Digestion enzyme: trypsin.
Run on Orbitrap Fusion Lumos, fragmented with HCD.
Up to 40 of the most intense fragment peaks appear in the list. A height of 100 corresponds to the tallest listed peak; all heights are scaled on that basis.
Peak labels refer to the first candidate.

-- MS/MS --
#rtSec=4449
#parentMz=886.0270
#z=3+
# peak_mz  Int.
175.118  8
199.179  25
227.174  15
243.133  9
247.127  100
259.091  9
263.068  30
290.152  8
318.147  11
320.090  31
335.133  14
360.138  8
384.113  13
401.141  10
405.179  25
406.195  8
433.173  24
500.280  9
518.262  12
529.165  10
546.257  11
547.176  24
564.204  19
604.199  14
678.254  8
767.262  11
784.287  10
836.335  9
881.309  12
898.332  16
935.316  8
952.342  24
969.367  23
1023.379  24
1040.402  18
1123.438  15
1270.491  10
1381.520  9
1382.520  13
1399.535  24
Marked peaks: y2 +LD = 247.127, b5 = 401.141, b6 +Y = 564.204, b8 +GY = 784.287, b9 +N = 898.332, b10 +A = 969.367, b11 +A = 1040.402, b13 +TE = 1270.491, b14 +E = 1399.535, y5-18 = 546.257, b5-17 = 384.113, b6-17 = 547.176, b7-17 = 604.199, b8-17 = 767.262, b9-17 = 881.309, b10-17 = 952.342, b11-17 = 1023.379, b12-18 = 1123.438, b14-18 = 1381.520, b14-17 = 1382.520, int IL-28 = 199.179, int IL = 227.174, int EE = 259.091, int DM[+15.9949] = 263.068, int M[+15.9949]GI = 318.147, int DM[+15.9949]G = 320.090, int GNY = 335.133, int TEE = 360.138, int IDM[+15.9949]G = 433.173
Interpretation: GGDGNYGYNAATEEYGNMIDM[+15.9949]GILD
ID confidence: 65%
Runners-up: GGDGNYGYNAATEEYGNM[+15.9949]IDMGILD (25%)
Neutral mass: 2655.059 Da